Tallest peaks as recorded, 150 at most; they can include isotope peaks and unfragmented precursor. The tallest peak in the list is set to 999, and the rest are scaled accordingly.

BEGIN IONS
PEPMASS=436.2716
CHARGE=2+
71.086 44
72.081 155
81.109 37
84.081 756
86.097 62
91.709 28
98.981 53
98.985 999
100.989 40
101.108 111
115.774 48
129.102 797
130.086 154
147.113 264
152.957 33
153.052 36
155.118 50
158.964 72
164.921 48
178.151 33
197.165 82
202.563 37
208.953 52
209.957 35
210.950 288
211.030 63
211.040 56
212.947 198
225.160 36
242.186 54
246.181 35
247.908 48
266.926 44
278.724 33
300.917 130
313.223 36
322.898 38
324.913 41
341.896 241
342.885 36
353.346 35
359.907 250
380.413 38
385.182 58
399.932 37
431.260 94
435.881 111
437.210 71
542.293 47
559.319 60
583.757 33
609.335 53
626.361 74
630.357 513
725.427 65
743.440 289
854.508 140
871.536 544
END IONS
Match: KLAQGGAVK - 0.99
PTMs: none
Theoretical neutral mass: 870.5287 Da
Error: -0.1 ppm
Matched intensity: 53%
Source protein: tRNA (guanine(46)-N(7))-methyltransferase (NVIE_015460, A0A060HKM2)
Protein's organism: Nitrososphaera viennensis
Observed mass: 870.529 Da
Order not shown by the fragments: G5-A7
Peak identities: y1 (147.113) | y2 (246.181) | y5 (431.260) | y6 (559.319) | y7 (630.357) | y8 (743.440) | b2 (242.186) | b3 (313.223) | b7 (626.361) | b8 (725.427) | y1-H2O (129.102) | y1-NH3 (130.086) | y6-NH3 (542.293) | b2-NH3 (225.160) | b7-NH3 (609.335) | a1 (101.108) | precursor (871.536) | imm. V (72.081) | imm. K-NH3 (84.081) | imm. L/I (86.097)

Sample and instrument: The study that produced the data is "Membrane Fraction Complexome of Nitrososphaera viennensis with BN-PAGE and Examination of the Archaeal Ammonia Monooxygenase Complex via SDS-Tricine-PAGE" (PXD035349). The biological source of the sample is Nitrososphaera viennensis EN76. Sample details: strain: EN76; material: membrane fraction; medium: freshwater medium with ammonium chloride and pyruvate; setting: continuous bioreactor culture; extract: n-dodecyl-beta-D-maltoside solubilised membrane proteins, gel bands. Proteins were proteolysed with trypsin. Instrument = Q Exactive HF. Peaks come from MaxQuant's processed lists, in which most multiply charged fragments are given as 1+.